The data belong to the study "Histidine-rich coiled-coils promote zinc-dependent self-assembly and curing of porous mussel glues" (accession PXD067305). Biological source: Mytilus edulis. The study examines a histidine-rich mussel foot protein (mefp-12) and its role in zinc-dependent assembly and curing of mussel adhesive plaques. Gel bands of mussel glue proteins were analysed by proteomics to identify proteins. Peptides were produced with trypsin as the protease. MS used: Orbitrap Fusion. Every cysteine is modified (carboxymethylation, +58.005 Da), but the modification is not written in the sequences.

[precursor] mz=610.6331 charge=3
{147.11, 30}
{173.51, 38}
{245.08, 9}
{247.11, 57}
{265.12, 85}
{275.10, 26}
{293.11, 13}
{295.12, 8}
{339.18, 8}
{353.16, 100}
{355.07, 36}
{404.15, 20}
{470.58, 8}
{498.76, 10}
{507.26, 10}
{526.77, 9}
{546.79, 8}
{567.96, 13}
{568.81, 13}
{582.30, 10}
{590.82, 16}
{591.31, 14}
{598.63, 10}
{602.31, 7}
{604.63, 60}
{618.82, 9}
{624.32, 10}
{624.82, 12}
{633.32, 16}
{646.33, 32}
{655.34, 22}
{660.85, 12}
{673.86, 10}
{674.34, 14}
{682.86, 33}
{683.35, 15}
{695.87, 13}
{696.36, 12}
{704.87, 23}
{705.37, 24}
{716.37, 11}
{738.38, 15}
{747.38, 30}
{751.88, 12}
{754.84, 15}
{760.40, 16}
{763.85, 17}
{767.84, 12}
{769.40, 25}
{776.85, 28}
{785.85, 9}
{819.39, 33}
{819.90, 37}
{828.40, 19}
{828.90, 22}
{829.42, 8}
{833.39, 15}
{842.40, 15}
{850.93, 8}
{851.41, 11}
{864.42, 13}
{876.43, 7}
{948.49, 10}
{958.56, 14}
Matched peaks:
147.11	y1
958.56	y9
655.34	y12 2+
704.87	y13 2+
769.40	y14 2+
850.93	y15 2+
293.11	b2
646.33	y12-H2O 2+
695.87	y13-H2O 2+
696.36	y13-NH3 2+
275.10	b2-H2O
404.15	b3-H2O
265.12	a2
604.63	precursor-H2O 3+
Candidates: {"EYEVEAIPTQITTGLK with a calcium ion in place of two protons (+37.947 Da); the site is not settled": 0.25, "something unlisted": 0.75}
Measured neutral mass: 1828.877 Da